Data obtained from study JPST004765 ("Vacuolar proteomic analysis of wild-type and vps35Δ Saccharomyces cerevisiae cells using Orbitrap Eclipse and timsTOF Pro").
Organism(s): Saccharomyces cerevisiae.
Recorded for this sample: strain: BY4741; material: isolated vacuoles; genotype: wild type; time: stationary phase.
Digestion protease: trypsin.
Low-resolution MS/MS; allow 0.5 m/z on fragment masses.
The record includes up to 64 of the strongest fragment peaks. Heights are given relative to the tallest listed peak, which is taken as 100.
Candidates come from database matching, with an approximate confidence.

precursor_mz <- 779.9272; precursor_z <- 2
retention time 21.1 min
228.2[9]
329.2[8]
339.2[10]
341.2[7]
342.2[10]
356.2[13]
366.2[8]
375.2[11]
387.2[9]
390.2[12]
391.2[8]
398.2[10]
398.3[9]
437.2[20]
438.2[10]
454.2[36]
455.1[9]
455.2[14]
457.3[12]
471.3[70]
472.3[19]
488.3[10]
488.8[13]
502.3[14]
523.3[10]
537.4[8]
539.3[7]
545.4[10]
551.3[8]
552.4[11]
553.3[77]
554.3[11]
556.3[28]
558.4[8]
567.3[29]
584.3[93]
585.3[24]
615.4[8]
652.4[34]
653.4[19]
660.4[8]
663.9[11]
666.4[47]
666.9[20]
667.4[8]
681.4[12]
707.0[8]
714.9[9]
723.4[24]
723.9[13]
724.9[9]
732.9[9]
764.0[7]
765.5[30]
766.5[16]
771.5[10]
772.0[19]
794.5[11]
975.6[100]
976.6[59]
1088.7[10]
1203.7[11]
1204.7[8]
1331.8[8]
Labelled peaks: [(975.6, "y9"), (584.3, "b5"), (553.3, "y5"), (471.3, "b4"), (976.6, "y9 isotope"), (666.4, "y12++"), (454.2, "b4-NH3"), (652.4, "y6"), (765.5, "y7"), (567.3, "b5-NH3"), (556.3, "a5"), (585.3, "b5 isotope"), (723.4, "y13++"), (472.3, "b4 isotope"), (766.5, "y7 isotope"), (356.2, "b3"), (681.4, "b6"), (390.2, "y4"), (554.3, "y5 isotope"), (1203.7, "y11"), (794.5, "b7"), (488.3, "y9++"), (339.2, "b3-NH3"), (1088.7, "y10"), (228.2, "b2"), (455.1, "b4-NH3 isotope"), (1204.7, "y11 isotope"), (1331.8, "y12")]
Suggested sequence: LNQDLPILVYAGDK
Probability: 99%
Monoisotopic mass: 1557.8403 Da; Backbone bonds with an ion: 10 of 13; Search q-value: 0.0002; Protein match: Carboxypeptidase Y (PRC1, P00729); Neutral mass: 1557.840 Da; Peptide ends: one end was not made by the enzyme; Order not fixed by the main ion series: A11-K14